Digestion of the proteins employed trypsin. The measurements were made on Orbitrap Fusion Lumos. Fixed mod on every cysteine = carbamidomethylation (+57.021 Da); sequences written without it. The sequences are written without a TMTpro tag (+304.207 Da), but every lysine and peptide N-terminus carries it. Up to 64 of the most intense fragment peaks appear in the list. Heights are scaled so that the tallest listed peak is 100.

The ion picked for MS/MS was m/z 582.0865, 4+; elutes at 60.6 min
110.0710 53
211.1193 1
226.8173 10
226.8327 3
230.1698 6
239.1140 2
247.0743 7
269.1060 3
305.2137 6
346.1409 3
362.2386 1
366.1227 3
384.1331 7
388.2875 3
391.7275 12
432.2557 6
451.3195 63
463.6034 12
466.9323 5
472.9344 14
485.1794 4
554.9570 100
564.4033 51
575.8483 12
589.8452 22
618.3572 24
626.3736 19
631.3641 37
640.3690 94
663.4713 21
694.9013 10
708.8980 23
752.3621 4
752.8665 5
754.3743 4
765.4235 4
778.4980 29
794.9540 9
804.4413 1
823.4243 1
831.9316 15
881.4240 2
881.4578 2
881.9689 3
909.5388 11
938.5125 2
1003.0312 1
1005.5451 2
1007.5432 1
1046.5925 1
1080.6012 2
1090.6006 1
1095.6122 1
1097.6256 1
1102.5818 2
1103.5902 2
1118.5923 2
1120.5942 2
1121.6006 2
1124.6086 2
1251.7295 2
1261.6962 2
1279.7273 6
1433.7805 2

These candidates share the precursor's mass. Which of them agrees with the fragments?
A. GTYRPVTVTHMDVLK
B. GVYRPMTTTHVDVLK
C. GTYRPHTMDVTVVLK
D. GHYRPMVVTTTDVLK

Pick A, GTYRPVTVTHMDVLK. Matching b and y ions: 16 for A, 8 for B, 8 for C and 8 for D.

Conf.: very high, 99%
Interpreted peaks: 451.3195 -> y1; 564.4033 -> y2; 663.4713 -> y3; 778.4980 -> y4; 909.5388 -> y5; 1046.5925 -> y6; 362.2386 -> b1; 391.7275 -> b4++; 589.8452 -> b8++; 1279.7273 -> b9; 640.3690 -> b9++; 708.8980 -> b10++; 472.9344 -> b10+++; 831.9316 -> b12++; 554.9570 -> b12+++; 881.4578 -> b13++; 765.4235 -> b4-NH3; 631.3641 -> b9-H2O++; 823.4243 -> b12-NH3++; 1251.7295 -> a9; 211.1193 -> int TH-CO; 239.1140 -> int TH; 247.0743 -> int MD; 269.1060 -> int HM; 346.1409 -> int MDV; 384.1331 -> int HMD; 485.1794 -> int THMD; 110.0710 -> H immonium; 305.2137 -> tag ion